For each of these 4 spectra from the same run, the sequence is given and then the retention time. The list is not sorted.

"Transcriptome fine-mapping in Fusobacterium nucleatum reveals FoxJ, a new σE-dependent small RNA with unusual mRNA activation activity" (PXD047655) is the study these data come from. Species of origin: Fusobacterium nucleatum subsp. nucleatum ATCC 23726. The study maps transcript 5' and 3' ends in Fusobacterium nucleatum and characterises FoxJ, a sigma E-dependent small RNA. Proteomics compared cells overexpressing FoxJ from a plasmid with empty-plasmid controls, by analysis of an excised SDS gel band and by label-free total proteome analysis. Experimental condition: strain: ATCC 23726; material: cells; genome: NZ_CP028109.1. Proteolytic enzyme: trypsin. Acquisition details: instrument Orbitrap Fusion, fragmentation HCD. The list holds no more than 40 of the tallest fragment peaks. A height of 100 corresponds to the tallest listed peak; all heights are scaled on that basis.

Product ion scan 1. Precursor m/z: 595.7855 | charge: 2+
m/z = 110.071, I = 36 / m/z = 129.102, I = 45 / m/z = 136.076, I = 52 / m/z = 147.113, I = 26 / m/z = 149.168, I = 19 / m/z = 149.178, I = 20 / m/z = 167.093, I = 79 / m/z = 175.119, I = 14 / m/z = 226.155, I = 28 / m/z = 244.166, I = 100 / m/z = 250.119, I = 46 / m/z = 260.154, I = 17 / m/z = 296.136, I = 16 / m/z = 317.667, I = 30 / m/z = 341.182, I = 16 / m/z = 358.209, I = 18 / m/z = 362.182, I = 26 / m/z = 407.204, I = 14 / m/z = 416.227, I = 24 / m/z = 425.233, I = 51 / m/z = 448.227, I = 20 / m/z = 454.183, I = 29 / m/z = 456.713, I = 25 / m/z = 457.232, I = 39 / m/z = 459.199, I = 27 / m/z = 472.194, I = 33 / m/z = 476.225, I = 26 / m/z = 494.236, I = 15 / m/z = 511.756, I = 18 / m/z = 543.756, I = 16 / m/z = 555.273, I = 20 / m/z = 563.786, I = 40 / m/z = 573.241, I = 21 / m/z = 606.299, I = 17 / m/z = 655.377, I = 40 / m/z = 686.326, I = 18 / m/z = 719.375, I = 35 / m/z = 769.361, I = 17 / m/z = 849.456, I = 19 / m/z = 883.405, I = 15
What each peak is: y1 +K at 147.11; y2 +P at 244.17; y3 +N at 358.21; y6 +TLM(+15.99) at 719.38; y7^2+ +H(+57.02) at 457.23; b3 +NYH(+57.02) at 472.19; b4 +T at 573.24; b5 +L at 686.33; y1-H2O at 129.10; y2-H2O at 226.16; y3-NH3 at 341.18; y6-CH4SO at 655.38; y7-CH4SO at 849.46; y7-CH4SO^2+ at 425.23; y7-H2O^2+ at 448.23; b3-H2O at 454.18; b6-CH4SO at 769.36; b7-CH4SO at 883.41; a2 at 250.12; precursor-CH4SO^2+ at 563.79; int. H(+57.02)T at 296.14; int. YH(+57.02)T at 459.20; imm. H at 110.07; imm. Y at 136.08
Top candidate: NYH(+57.02)TLM(+15.99)NPK [good]
Recorded at 31.5 min

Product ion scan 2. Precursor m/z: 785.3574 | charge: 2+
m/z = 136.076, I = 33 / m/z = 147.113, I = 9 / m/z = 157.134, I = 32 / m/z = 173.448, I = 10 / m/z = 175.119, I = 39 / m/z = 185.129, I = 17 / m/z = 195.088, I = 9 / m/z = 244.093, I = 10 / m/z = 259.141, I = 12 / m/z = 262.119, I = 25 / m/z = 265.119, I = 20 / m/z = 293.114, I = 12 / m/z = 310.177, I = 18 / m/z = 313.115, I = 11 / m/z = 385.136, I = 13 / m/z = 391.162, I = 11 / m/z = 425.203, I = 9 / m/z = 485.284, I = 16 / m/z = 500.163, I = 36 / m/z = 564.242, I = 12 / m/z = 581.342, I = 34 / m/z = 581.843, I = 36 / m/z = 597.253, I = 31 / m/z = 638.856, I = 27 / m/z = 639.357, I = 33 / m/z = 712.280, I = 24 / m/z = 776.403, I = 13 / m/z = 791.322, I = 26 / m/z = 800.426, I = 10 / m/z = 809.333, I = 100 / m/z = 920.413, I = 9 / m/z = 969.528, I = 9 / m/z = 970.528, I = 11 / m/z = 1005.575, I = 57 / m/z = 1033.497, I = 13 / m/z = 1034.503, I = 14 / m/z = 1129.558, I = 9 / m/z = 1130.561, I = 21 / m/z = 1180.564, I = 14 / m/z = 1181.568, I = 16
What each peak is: y1 +K at 147.11; y2 +Y at 310.18; y3 +D at 425.20; y5 +GD at 597.25; y6 +N(+0.98) at 712.28; y7 +P at 809.33; b2 +AI at 185.13; y7-H2O at 791.32; a2 at 157.13; int. PN(+0.98)GD at 385.14; int. FNE at 391.16; int. PN(+0.98)GDD at 500.16; imm. Y at 136.08
Top candidate: AIFNESVPN(+0.98)GDDYK [firm]
Recorded at 70.2 min

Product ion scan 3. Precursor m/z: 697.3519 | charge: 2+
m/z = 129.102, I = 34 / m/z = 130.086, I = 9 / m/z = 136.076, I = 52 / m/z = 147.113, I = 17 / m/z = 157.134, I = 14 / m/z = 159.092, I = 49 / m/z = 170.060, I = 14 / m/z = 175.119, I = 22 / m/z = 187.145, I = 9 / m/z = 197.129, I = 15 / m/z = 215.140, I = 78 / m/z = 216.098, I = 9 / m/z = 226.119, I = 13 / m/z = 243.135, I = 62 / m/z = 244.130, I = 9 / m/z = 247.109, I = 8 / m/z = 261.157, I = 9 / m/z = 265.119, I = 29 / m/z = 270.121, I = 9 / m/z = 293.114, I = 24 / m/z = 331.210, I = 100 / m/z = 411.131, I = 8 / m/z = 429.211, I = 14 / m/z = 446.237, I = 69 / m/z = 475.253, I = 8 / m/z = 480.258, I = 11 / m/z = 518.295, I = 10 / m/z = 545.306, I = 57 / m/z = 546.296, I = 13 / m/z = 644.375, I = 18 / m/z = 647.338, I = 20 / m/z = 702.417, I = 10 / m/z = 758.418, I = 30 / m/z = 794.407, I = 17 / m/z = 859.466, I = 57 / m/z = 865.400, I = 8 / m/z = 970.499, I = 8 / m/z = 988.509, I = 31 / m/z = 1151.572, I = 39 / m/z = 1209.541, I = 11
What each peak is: y1 +R at 175.12; y3 +GV at 331.21; y4 +N(+0.98) at 446.24; y5 +V at 545.31; y6 +V at 644.38; y7 +N at 758.42; y8 +T at 859.47; y9 +E at 988.51; y10 +Y at 1151.57; b2 +LE at 243.14; y4-NH3 at 429.21; y9-H2O at 970.50; a2 at 215.14; int. TN at 216.10; int. EY-CO at 265.12; int. EY at 293.11; imm. Y at 136.08
Top candidate: LEYETNVVN(+0.98)GVR [firm]
Recorded at 61.1 min

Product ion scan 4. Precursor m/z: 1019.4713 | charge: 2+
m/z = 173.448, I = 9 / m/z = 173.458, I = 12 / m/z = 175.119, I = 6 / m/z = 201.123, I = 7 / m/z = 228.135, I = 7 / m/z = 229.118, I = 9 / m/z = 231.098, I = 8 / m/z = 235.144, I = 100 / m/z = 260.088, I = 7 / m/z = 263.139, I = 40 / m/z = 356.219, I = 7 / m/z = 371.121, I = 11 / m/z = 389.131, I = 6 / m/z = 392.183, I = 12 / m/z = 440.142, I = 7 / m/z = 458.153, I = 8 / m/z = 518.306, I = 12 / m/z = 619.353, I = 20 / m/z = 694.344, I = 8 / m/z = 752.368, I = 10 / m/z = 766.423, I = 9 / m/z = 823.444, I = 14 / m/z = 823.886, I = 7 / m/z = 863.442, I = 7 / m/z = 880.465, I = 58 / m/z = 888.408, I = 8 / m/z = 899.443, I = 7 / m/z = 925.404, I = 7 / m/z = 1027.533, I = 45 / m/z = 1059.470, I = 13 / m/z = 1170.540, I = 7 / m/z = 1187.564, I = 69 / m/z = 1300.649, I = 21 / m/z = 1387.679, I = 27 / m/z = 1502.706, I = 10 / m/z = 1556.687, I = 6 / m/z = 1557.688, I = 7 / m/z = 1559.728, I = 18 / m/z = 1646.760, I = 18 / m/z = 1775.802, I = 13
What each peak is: y4 at 518.31; y5 +T at 619.35; y6 +F at 766.42; y7 +G at 823.44; y8 +G at 880.47; y9 +F at 1027.53; y10 +C(+57.02) at 1187.56; y11 +L at 1300.65; y12 +S at 1387.68; y12^2+ at 694.34; y13 +D at 1502.71; y14 +G at 1559.73; y15 +S at 1646.76; y15^2+ at 823.89; y16 +E at 1775.80; y16^2+ at 888.41; b2 +YV at 263.14; b3 +E at 392.18; y8-NH3 at 863.44; y10-NH3 at 1170.54; a2 at 235.14; int. SL at 201.12; int. VE at 229.12; int. SGD at 260.09; int. ESGD at 389.13
Top candidate: YVESGDSLC(+57.02)FGGFTTNRK [firm]
Recorded at 76.2 min